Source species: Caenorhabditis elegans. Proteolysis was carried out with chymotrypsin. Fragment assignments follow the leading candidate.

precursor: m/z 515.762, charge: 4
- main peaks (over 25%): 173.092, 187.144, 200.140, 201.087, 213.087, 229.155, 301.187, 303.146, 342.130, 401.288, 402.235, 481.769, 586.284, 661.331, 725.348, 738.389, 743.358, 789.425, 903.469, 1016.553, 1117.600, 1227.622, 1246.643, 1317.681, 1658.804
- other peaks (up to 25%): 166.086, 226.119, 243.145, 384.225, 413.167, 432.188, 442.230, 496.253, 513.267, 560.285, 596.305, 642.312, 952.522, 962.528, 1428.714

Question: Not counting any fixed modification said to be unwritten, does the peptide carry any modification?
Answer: No, there is none to report.

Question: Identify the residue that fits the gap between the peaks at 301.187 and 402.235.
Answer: gap=101.048; residue=threonine (T); residue mass=101.048

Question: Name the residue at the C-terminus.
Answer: Phenylalanine, i.e. F.

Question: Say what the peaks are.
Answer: y1+ at 166.086 | y2+ at 303.146 | y3+ at 432.188 | y4+ at 560.285 | y5+ at 661.331 | y6+ at 789.425 | y7+ at 903.469 | y8+ at 1016.553 | y9+ at 1117.600 | y10+ at 1246.643 | y11+ at 1317.681 | y14+ at 1658.804 | b2+ at 173.092 | b3+ at 301.187 | b4+ at 402.235 | b7+ at 743.358 | y12-H2O+ at 1428.714 | b4-H2O+ at 384.225 | b6-H2O+ at 596.305 | b7-H2O+ at 725.348 | internal AK at 200.140 | internal EA at 201.087 | internal PD at 213.087 | internal NK at 243.145 | internal PDE at 342.130 | internal PDEA at 413.167 | internal KTPD at 442.230 | internal TKEH at 496.253

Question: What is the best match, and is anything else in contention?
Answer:
  TAKTPDEAETINKTKEHF - high, 99%

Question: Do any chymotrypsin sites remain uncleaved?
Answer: No site was missed.

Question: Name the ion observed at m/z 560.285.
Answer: Assignment for m/z 560.285: y4+, i.e. the last 4 residues (KEHF), charge 1+.